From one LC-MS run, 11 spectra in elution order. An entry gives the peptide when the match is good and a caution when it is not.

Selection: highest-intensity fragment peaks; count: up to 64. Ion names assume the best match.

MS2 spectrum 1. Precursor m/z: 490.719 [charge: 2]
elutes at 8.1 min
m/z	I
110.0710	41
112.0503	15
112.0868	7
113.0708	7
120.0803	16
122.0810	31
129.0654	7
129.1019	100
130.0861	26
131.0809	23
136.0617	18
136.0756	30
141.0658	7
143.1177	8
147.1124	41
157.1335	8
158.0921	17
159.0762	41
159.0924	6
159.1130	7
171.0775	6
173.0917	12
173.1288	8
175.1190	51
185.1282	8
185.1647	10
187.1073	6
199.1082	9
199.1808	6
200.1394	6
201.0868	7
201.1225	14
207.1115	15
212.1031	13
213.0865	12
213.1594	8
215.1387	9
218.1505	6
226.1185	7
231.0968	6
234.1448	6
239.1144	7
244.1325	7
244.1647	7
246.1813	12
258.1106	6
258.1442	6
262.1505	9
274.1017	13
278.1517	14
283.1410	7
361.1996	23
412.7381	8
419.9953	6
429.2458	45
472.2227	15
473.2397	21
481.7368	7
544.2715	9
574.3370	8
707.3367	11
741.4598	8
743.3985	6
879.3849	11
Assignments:
y1 147.11
y2 218.15
y4 429.25
y5 544.27
y6 707.34
y8 879.38
b2 159.08
b3 274.10
y1-H2O 129.10
y1-NH3 130.09
y2-H2O 200.14
y2-NH3 201.12
b2-H2O 141.07
a2 131.08
int. PNA 283.14
immonium Y 136.08
Interpretation: TGDYN[+0.9840]PNAK
Confidence: 0.99
Monoisotopic mass: 979.4247 Da; Matched intensity: 41%; Backbone bonds with an ion: 7 of 8; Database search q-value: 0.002

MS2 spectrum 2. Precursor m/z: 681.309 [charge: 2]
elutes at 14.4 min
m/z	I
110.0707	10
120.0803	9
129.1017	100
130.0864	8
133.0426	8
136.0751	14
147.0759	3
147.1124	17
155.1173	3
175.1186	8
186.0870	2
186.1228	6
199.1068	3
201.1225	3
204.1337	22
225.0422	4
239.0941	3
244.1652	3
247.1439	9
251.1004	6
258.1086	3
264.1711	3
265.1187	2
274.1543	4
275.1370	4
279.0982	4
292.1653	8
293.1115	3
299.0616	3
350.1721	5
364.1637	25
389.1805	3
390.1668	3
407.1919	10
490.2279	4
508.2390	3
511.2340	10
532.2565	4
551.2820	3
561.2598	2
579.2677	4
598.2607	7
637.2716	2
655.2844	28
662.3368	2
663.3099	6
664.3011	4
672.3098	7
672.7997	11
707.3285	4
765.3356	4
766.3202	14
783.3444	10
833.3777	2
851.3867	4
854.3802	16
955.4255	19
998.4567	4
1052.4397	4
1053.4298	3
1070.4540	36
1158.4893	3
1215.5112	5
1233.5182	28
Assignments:
y1 147.11
y2 204.13
y3 364.16
y4 511.23
y5 598.26
y6 655.28
y7 783.34
y8 854.38
y9 955.43
y10 1070.45
y11 1233.52
b2 292.17
b3 407.19
b4 508.24
b6 707.33
b8 851.39
b9 998.46
b10 1158.49
b11 1215.51
y1-H2O 129.10
y1-NH3 130.09
y2-H2O 186.12
y6-H2O 637.27
y7-H2O 765.34
y7-NH3 766.32
y10-H2O 1052.44
y10-NH3 1053.43
b2-H2O 274.15
b2-NH3 275.14
b3-H2O 389.18
b3-NH3 390.17
b4-H2O 490.23
b5-H2O 561.26
b8-H2O 833.38
a2 264.17
precursor-H2O²⁺ 672.31
precursor-NH3²⁺ 672.80
int. QG 186.09
int. YD-CO 251.10
int. YD 279.10
immonium F 120.08
immonium C(cam) 133.04
immonium Y 136.08
Interpretation: KYDTAQGSFC[+57.0215]GK
Confidence: 0.99
Monoisotopic mass: 1360.6082 Da; Matched intensity: 85%; Backbone bonds with an ion: 11 of 11; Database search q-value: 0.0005

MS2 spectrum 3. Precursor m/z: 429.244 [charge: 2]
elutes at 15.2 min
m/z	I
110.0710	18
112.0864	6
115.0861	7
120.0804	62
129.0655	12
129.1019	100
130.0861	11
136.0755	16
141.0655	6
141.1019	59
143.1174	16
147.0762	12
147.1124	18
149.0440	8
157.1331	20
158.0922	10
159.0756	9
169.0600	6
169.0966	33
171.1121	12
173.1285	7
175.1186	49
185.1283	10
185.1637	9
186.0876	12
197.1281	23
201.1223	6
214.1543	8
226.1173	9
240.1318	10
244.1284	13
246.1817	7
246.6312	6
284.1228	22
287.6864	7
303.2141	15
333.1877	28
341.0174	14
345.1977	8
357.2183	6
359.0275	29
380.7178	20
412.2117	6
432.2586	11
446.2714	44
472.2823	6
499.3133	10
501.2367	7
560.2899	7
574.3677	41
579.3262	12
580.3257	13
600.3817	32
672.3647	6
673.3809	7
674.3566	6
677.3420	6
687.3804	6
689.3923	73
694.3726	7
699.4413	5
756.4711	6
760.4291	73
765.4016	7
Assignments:
y1 175.12
y3 333.19
y4 446.27
y5 574.37
y5²⁺ 287.69
y6 689.39
y6²⁺ 345.20
y7 760.43
y7²⁺ 380.72
b2 169.10
b3 284.12
y1-NH3 158.09
y6-NH3 672.36
a2 141.10
int. SA-H2O 141.07
int. SA 159.08
int. IS-CO 173.13
int. IS 201.12
int. DK 244.13
immonium R-NH3 112.09
Interpretation: PADKISAR
Confidence: 0.99
Monoisotopic mass: 856.4767 Da; Matched intensity: 45%; Backbone bonds with an ion: 6 of 7; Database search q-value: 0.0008

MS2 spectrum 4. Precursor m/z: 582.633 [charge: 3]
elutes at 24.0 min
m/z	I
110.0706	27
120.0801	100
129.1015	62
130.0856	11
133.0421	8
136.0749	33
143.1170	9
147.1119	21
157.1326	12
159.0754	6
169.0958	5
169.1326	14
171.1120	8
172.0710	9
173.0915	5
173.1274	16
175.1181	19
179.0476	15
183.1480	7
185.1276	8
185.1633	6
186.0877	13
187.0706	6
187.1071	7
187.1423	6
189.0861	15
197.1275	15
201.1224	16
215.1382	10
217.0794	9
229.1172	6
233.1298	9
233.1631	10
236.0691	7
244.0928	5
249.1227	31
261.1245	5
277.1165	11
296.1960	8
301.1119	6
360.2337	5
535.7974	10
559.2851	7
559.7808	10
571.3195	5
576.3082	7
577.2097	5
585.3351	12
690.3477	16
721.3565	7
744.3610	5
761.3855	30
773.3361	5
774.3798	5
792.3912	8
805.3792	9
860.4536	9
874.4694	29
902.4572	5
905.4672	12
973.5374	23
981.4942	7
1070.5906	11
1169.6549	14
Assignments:
y1 175.12
y3 360.23
y5 576.31
y6 690.35
y7 761.39
y8 874.47
y9 973.54
y11 1169.65
y11²⁺ 585.34
b2 277.12
b7 773.34
y5-NH3 559.29
y7-NH3 744.36
a2 249.12
int. PVV 296.20
int. EGN 301.11
immonium F 120.08
Interpretation: FEGNEPVVIANSEGKR
Confidence: 0.99
Monoisotopic mass: 1744.8744 Da; Matched intensity: 38%; Backbone bonds with an ion: 9 of 15; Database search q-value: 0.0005

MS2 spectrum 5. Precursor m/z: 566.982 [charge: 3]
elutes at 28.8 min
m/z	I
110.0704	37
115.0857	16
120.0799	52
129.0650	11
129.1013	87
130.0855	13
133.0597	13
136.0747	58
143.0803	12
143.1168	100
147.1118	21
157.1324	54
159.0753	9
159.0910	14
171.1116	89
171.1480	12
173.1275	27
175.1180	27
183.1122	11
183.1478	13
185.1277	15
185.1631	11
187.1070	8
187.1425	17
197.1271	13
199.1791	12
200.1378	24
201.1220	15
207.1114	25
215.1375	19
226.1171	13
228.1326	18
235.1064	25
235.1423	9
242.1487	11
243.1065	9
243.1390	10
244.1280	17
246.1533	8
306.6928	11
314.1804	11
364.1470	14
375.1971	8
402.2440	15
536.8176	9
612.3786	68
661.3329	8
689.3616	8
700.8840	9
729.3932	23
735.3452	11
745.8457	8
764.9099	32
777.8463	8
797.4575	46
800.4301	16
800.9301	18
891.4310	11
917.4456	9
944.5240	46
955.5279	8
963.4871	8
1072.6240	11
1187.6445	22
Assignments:
y1 175.12
y3 402.24
y5 612.38
y5²⁺ 306.69
y7 797.46
y8 944.52
y9 1072.62
y9²⁺ 536.82
y10 1187.64
y13²⁺ 700.88
y14²⁺ 729.39
y15²⁺ 764.91
y16²⁺ 800.43
b2 171.11
b3 242.15
a2 143.12
int. AA-CO 115.09
int. AG 129.07
int. AA 143.08
int. LN-CO 200.14
int. QP 226.12
int. LN 228.13
int. AGGG 243.11
int. DK 244.13
immonium F 120.08
y16²⁺+i 800.93
Interpretation: VAAGGGVDKFGQPILNR
Confidence: 0.99
Monoisotopic mass: 1697.9213 Da; Matched intensity: 52%; Backbone bonds with an ion: 11 of 16; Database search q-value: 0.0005

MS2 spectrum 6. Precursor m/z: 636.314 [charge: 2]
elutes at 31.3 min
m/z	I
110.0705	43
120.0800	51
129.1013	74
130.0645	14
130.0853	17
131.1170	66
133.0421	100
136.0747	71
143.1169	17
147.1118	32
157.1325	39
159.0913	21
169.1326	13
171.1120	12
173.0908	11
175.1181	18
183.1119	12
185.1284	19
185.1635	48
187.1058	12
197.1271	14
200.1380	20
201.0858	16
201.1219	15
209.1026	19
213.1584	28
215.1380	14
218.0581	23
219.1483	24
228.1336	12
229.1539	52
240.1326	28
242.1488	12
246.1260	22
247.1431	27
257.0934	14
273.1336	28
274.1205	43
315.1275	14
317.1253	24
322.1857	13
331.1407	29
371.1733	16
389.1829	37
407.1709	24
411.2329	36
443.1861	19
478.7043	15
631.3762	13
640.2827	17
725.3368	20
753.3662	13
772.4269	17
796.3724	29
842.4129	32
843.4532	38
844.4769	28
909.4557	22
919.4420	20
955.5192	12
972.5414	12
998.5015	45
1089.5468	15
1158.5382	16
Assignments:
y4 411.23
y8 842.41
y10 998.50
y11 1158.54
b2 274.12
b3 331.14
y2-H2O 185.13
a2 246.13
immonium H 110.07
immonium C(cam) 133.04
Interpretation: IC[+57.0215]GVC[+57.0215]TGIHALA
Confidence: 0.85
Monoisotopic mass: 1270.6162 Da; Matched intensity: 23%; Backbone bonds with an ion: 5 of 11; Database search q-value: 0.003

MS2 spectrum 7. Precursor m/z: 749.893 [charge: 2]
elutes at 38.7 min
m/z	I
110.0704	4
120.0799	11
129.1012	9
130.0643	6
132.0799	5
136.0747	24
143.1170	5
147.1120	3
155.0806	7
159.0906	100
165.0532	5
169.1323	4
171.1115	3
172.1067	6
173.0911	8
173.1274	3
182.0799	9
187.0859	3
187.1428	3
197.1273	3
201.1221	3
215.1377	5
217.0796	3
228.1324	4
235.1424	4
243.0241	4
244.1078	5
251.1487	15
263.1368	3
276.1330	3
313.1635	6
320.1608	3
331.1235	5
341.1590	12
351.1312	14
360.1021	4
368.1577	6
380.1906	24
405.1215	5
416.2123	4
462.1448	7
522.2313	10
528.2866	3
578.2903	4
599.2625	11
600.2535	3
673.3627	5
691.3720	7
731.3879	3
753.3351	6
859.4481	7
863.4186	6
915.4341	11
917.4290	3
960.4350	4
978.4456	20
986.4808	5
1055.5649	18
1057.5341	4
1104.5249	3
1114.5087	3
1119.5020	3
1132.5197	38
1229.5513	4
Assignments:
y1 147.11
y7 731.39
y9 859.45
y11 1055.56
y11²⁺ 528.29
b2 217.08
b4 331.12
y1-H2O 129.10
Interpretation: SEGGLPVGAGLEDLGK
Confidence: 0.70

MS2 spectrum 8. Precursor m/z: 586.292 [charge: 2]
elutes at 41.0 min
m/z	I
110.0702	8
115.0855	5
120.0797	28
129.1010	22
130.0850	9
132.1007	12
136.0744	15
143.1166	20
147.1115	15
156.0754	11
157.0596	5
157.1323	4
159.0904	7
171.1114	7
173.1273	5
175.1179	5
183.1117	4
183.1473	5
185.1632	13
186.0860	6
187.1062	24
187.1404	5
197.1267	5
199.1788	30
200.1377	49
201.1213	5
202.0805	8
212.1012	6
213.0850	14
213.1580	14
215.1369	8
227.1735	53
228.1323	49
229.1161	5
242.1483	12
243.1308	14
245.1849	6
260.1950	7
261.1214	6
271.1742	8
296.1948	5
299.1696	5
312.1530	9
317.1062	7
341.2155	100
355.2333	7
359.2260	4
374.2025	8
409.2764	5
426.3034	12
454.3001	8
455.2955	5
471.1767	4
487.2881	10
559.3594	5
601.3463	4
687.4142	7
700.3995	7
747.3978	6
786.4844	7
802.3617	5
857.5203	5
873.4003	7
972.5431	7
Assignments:
y1 156.08
y4 471.18
y7 802.36
y8 873.40
b3 186.09
b4 299.17
a4 271.17
immonium H 110.07
immonium F 120.08
Interpretation: AGGIAAFIDAEH
Confidence: 0.70

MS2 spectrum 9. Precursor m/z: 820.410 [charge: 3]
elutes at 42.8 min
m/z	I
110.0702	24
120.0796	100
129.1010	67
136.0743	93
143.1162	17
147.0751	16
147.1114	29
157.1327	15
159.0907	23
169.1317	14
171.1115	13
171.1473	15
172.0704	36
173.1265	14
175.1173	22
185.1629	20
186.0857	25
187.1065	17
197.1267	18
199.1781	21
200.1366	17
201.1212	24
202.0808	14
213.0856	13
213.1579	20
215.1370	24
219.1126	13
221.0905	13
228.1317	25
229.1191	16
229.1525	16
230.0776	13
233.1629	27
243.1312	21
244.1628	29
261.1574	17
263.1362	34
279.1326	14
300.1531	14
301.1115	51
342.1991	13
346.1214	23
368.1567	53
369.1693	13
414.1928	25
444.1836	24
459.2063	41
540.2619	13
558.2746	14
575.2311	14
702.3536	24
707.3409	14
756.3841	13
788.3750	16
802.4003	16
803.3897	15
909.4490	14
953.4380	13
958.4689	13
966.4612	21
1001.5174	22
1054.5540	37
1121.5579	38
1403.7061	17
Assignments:
y1 147.11
y2 244.16
y10 1054.55
y13 1403.71
y13²⁺ 702.35
y15²⁺ 788.38
y17²⁺ 909.45
y18²⁺ 966.46
b2 172.07
b3 301.11
b4 414.19
y1-H2O 129.10
int. LGG 228.13
int. GEL 300.15
immonium H 110.07
Interpretation: NGELINLEGDPDHPVNLGGLC[+57.0215]PK isolated at M+1
Confidence: 0.90
Monoisotopic mass: 2457.1958 Da; Matched intensity: 28%; Backbone bonds with an ion: 10 of 22; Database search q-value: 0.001

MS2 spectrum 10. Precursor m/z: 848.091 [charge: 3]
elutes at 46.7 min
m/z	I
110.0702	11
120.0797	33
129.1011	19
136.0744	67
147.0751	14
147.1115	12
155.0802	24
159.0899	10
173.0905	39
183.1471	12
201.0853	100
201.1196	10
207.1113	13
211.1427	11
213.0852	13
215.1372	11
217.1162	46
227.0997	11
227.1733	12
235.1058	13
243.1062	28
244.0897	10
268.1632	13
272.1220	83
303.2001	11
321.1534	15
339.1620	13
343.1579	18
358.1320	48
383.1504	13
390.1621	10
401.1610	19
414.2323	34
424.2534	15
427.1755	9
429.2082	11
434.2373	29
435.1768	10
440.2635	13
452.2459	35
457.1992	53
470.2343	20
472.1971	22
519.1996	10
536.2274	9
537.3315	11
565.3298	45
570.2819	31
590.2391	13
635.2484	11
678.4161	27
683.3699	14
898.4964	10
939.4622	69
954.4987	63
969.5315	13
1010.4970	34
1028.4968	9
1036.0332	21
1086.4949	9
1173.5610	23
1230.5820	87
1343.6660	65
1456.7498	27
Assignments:
y1 147.11
y3 303.20
y8 939.46
y8²⁺ 470.23
y9 1010.50
y10 1173.56
y11 1230.58
y12 1343.67
y13 1456.75
y18²⁺ 954.50
y19²⁺ 1036.03
b2 201.09
b3 272.12
b4 401.16
b5 472.20
b11 1086.49
y1-H2O 129.10
b4-H2O 383.15
a2 173.09
int. PG 155.08
int. SL 201.12
int. AY-CO 207.11
int. LI 227.17
int. AY 235.11
int. PGPS 339.16
int. PGPSL 452.25
int. PGPSLI 565.33
immonium H 110.07
immonium Y 136.07
Interpretation: AEAEAYPGPSLIIGYAPC[+57.0215]ELHGVK
Confidence: 0.99
Monoisotopic mass: 2541.2574 Da; Matched intensity: 61%; Backbone bonds with an ion: 13 of 23; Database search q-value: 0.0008

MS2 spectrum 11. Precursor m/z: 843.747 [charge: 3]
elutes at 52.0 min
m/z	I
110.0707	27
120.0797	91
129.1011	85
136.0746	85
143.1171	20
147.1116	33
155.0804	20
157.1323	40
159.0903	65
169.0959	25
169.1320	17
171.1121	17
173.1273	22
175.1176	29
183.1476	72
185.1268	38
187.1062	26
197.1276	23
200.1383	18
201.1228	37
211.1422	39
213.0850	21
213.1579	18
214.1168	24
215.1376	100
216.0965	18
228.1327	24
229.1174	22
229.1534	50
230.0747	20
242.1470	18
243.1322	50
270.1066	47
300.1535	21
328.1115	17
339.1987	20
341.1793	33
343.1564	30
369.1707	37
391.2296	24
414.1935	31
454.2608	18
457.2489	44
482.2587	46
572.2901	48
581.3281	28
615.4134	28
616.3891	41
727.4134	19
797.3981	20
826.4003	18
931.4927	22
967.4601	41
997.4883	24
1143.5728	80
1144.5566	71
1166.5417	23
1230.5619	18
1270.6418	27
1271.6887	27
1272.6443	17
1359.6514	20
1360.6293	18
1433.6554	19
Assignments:
y1 147.11
y5 616.39
y7 931.49
y9 1143.57
y9²⁺ 572.29
y11 1359.65
b2 243.13
y1-H2O 129.10
y6-H2O 727.41
y7-H2O²⁺ 457.25
a2 215.14
int. PGD 270.11
int. DPD 328.11
int. PGDV 369.17
int. PGDVL 482.26
int. PGDVLV 581.33
immonium W 159.09
Interpretation: IQ[+0.9840]PGDVLVTDMTDPDWEPIMKK
Confidence: 0.60
Alternatives: IQPGDVLVTDMTDPDWEPIMKK isolated at M+1 0.25

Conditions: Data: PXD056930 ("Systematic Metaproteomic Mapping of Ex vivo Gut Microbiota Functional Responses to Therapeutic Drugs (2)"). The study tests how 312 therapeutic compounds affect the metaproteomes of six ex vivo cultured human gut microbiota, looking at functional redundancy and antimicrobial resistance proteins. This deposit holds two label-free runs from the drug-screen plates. Recorded for this sample: organism: human gut metagenome; material: feces (ex vivo cultured gut microbiota). The digest was prepared with trypsin. Fragmentation by HCD; spectra measured on Orbitrap Exploris 480.